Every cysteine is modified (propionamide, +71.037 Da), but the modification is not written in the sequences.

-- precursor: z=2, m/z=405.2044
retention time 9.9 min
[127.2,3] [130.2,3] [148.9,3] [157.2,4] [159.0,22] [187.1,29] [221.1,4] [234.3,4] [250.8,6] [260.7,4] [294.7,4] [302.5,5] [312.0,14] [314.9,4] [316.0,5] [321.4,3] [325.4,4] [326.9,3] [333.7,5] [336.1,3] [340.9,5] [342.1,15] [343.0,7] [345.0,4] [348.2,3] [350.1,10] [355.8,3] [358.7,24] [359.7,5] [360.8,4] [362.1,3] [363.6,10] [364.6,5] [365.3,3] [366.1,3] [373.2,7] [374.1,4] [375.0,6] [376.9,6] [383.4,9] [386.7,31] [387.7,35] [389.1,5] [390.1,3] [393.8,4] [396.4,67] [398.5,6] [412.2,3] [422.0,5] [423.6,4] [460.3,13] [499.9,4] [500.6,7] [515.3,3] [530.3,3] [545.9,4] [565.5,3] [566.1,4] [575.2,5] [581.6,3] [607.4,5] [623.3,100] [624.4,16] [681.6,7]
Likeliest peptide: SVYPESK (strong, 95%)
Elemental formula: C36H56N8O13
Calculated monoisotopic mass: 808.3967 Da
Precursor mass error: -3.0 ppm
Bond coverage: 2 of 6
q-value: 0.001
Order not fixed by the main ion series: S1-V2, P4-K7
Interpreted peaks: 159.0 -> a2, 187.1 -> b2, 312.0 -> y5^2, 350.1 -> b3, 396.4 -> precursor-H2O^2, 460.3 -> y4, 623.3 -> y5, 624.4 -> y5 M+1

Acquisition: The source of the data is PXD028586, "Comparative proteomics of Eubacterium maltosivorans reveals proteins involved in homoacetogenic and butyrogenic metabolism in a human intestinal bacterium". The biological material was derived from Eubacterium maltosivorans. Eubacterium maltosivorans, a human intestinal acetogen, was grown on lactate plus acetate, on H2/CO2, or on glucose to find proteins involved in lactate use and in the Wood-Ljungdahl pathway. Cell proteomes from each growth condition (three biological replicates each) were compared. The sample: material: cells; time: late exponential phase. Proteolytic enzyme: trypsin. Measured on LTQ Orbitrap (CID). Fragment m/z values are accurate only to about 0.5.